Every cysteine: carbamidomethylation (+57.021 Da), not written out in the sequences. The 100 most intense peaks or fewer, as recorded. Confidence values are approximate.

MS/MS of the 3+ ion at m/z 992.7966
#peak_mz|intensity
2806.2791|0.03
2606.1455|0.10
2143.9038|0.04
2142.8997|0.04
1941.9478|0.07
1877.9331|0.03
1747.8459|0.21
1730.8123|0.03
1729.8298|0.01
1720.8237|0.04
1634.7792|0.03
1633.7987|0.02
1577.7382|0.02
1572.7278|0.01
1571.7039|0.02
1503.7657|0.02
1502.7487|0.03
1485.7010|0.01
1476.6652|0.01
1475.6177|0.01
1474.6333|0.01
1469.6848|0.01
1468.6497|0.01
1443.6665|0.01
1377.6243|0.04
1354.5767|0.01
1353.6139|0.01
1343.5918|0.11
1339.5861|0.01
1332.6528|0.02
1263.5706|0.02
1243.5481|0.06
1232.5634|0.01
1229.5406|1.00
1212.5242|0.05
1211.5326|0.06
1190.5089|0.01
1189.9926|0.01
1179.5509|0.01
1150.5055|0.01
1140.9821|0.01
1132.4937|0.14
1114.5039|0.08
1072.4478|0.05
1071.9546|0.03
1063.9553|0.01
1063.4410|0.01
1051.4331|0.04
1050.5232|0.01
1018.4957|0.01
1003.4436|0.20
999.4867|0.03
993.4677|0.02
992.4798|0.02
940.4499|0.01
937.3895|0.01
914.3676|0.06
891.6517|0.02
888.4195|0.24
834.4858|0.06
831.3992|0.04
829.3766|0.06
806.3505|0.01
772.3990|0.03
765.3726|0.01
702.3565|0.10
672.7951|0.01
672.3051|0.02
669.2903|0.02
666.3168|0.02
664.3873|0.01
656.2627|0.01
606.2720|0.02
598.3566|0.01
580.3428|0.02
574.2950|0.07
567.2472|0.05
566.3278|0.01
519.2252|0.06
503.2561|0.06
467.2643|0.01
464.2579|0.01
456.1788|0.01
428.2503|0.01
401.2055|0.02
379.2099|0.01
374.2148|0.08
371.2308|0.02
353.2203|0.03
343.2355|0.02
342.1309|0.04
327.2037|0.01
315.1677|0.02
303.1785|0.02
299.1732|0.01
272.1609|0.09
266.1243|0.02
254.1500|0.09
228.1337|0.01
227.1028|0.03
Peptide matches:
1. GITVNLVHPGPTNSDMNPEDGEQAEAQR (prob. 99%)
Mods: none
Molecular formula: C122H194N38O47S
Precursor error: +0.0 ppm
Matched intensity: 71%
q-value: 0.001
Fragment ions: 1229.54 is y11+ | 888.42 is y8+ | 1747.85 is b17+ | 1003.44 is y9+ | 1132.49 is y10+ | 1343.59 is y12+ | 2606.15 is y24+ | 702.36 is y6+ | 254.15 is b3-H2O+ | 272.16 is b3+ | 374.21 is y3+ | 574.30 is y5+ | 1211.53 is y11-H2O+ | 503.26 is y4+ | 834.49 is b8+ | 1072.45 is y20++ isotope | 2143.90 is y20+ isotope | 342.13 is int. PED | 2142.90 is y20+ | 831.40 is y7+ | 1071.95 is y20++ | 1502.75 is b15+ | 353.22 is b4-H2O+ | 1730.81 is b17-NH3+ | 227.10 is int. PE | 2806.28 is y26+ | 606.27 is y11-H2O++ | 343.24 is a4+ | 371.23 is b4+ | 1633.80 is b16+ | 580.34 is b6-H2O+ | 315.17 is int. TVN | 303.18 is y2+ | 327.20 is int. VNL | 428.25 is int. ITVN | 1474.63 is y13+ | 228.13 is int. NL | 1063.44 is y20-NH3++ | 1729.83 is b17-H2O+ | 467.26 is b5-H2O+ | 598.36 is b6+ | 937.39 is y17-H2O++

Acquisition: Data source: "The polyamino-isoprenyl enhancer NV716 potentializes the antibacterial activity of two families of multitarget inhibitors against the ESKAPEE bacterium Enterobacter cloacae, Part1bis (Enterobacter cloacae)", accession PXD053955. The material is from Enterobacter cloacae. Conditions of this sample: strain: ATCC 23355; material: cell lysate; extract: streptavidin enrichment of click-labelled proteins. Protease used: trypsin. Instrument used: Q Exactive Plus. Fragments with a clear isotope pattern were recalculated as singly charged ions.